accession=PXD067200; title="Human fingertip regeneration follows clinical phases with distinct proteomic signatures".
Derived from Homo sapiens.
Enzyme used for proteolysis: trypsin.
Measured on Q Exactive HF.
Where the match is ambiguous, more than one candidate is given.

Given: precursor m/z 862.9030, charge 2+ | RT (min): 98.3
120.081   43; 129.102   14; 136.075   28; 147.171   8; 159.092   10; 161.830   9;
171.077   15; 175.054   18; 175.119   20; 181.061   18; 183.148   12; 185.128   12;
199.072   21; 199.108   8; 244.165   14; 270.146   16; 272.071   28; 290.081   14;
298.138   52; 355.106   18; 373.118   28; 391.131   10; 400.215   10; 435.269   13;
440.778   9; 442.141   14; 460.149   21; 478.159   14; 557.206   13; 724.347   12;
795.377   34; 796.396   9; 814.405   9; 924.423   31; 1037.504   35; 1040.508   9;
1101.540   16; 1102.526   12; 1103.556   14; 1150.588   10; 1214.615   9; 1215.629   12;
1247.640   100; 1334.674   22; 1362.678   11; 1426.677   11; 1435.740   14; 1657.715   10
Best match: (+42.01)-C(+57.02)STSPLLEAC(+57.02)EFLR
Estimated probability: 90%
Elemental formula: C73H117N19O25S2
Precursor error: +0.3 ppm
Share of listed intensity explained: 54%
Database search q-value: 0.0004
Protein match: Lactotransferrin (LTF, P02788)
Location: 696-709
Protein's organism: Homo sapiens
Order not fixed by the main ion series: C1-S2, C10-E11, F12-L13
Ion assignments: y10 = 1247.64 | imm(F) = 120.08 | y8 = 1037.50 | y6 = 795.38 | y7 = 924.42 | b3-H2O = 373.12 | b2-H2O = 272.07 | y11 = 1334.67 | b4-H2O = 460.15 | y1 = 175.12 | a1 = 175.05 | b4 = 478.16 | b2 = 290.08 | y12 = 1435.74 | y3 = 435.27 | b5-H2O = 557.21 | y5 = 724.35 | y9 = 1150.59 | b3 = 391.13